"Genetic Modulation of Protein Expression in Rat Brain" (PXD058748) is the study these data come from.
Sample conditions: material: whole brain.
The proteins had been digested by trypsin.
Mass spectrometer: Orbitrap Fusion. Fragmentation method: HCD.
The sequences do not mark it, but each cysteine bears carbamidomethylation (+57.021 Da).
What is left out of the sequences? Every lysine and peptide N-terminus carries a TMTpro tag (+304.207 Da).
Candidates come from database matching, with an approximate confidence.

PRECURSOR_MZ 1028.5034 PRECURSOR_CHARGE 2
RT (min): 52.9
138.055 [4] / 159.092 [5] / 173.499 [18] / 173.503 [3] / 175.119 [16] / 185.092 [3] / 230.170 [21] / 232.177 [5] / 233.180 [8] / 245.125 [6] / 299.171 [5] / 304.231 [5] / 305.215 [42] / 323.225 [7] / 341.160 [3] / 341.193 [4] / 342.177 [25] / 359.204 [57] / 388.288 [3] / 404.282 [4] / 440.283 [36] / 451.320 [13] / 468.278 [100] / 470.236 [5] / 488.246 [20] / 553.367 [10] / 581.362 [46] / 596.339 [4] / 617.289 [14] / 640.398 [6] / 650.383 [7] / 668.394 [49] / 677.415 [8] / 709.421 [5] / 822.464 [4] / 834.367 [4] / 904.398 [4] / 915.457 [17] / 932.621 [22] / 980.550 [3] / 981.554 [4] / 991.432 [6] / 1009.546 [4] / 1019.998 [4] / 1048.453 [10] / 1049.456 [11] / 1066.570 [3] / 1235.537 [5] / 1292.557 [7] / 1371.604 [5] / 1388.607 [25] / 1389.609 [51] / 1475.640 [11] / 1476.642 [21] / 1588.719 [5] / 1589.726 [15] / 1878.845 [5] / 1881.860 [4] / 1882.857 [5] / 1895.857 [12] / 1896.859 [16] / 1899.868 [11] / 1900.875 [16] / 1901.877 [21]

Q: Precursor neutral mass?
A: The value is 2054.992 Da, the product of (m/z − 1.00728) and 2.

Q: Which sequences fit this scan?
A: YLSPGWGSASEEEPSR (99%)

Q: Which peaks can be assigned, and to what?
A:
  159.092 immonium W
  175.119 y1
  185.092 internal-SP
  245.125 y2-NH3
  305.215 whole tag
  341.160 internal-PGW
  341.193 y3-H2O
  342.177 y3-NH3
  359.204 y3
  440.283 a1
  468.278 b1
  470.236 y4-H2O
  488.246 y4
  553.367 a2
  581.362 b2
  617.289 y5
  640.398 a3
  650.383 b3-H2O
  668.394 b3
  822.464 b5
  904.398 y8
  991.432 y9
  1048.453 y10
  1049.456 y10 M+1
  1388.607 y13
  1475.640 y14
  1588.719 y15

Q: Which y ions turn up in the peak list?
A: y1, y3, y4, y5, y8, y9, y10, y13, y14 and y15.

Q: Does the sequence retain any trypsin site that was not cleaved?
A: No site was missed.